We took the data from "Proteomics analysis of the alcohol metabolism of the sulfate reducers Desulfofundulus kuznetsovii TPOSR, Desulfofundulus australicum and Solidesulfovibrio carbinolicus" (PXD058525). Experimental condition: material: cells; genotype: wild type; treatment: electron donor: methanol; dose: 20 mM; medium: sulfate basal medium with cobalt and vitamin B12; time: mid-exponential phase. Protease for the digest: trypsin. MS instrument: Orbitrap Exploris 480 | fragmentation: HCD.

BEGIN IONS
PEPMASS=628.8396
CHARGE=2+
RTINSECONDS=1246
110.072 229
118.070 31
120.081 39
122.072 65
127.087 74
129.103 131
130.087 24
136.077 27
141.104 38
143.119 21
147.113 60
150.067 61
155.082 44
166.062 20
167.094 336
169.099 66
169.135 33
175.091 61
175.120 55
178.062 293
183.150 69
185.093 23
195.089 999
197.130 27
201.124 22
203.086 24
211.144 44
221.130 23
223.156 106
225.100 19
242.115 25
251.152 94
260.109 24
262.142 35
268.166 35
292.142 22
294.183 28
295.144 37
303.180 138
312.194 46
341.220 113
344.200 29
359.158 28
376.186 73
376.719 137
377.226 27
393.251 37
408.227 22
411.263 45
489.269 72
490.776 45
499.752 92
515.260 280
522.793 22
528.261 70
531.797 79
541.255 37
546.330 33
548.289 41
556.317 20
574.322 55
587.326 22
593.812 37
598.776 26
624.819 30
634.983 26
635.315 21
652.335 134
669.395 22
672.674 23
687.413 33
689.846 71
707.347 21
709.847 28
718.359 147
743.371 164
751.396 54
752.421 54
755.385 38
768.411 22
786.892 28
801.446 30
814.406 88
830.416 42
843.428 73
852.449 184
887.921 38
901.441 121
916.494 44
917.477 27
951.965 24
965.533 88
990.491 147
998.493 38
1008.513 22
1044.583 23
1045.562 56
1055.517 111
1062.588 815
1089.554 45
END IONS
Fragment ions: 147.11 (y1) | 262.14 (y2) | 376.19 (y3) | 489.27 (y4) | 652.34 (y5) | 751.40 (y6) | 852.45 (y7) | 965.53 (y8) | 1062.59 (y9) | 531.80 (y9++) | 195.09 (b2) | 292.14 (b3) | 303.18 (b6++) | 768.41 (b7) | 129.10 (y1-H2O) | 130.09 (y1-NH3) | 359.16 (y3-NH3) | 635.32 (y5-NH3) | 1044.58 (y9-H2O) | 1045.56 (y9-NH3) | 522.79 (y9-H2O++) | 587.33 (b6-H2O) | 167.09 (a2) | 183.15 (internal PL-CO) | 201.12 (internal TV) | 211.14 (internal PL) | 294.18 (internal PLT-H2O) | 312.19 (internal PLT) | 411.26 (internal PLTV) | 687.41 (internal PLTVYL) | 110.07 (immonium H) | 136.08 (immonium Y)
Candidates, best first:
1) GHPLTVYLNDK (prob. 99%)
Mods: none
Formula: C57H89N15O17
Calculated mass: 1255.6561 Da
Precursor mass error: +6.8 ppm
Share of listed intensity explained: 50%
Protein match: DsrE/DsrF-like family protein (C3Y92_11585, A0A4P6HKY6)
Observed mass: 1255.665 Da
Probably mixed in: AMGPSALDPDQR [z=2] - 175.12 (y1) | 203.09 (b2) | 260.11 (b3) | 515.26 (y4) | 743.37 (y6) | 814.41 (y7) | 901.44 (y8) | 998.49 (y9) | 1055.52 (y10)